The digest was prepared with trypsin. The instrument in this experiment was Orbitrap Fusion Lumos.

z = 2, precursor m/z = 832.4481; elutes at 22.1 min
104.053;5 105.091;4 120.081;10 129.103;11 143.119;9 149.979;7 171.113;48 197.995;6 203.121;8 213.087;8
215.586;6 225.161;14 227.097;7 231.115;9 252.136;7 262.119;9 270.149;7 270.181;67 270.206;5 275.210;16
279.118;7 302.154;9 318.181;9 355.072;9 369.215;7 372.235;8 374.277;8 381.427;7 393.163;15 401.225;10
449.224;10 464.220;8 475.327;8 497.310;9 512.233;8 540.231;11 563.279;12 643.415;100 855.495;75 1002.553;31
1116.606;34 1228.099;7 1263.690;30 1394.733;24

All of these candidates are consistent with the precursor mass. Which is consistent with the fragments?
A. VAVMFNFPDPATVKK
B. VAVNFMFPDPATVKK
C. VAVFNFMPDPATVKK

A (VAVMFNFPDPATVKK).

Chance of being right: 99%
Explained peaks:
y6	643.415
y8	855.495
b3	270.181
b2	171.113
y10	1116.606
y9	1002.553
y11	1263.690
y12	1394.733
y2	275.210
int MFN	393.163
y1-H2O	129.103
int MFNF	540.231
int AVMF	449.224
b4	401.225
imm. F	120.081
int PATVK	497.310
a2	143.119
int FN	262.119
int VM	231.115
int AVM	302.154
int VM-CO	203.121
int PD	213.087
y3	374.277
y4	475.327
int PATV	369.215
int MF	279.118
imm. M	104.053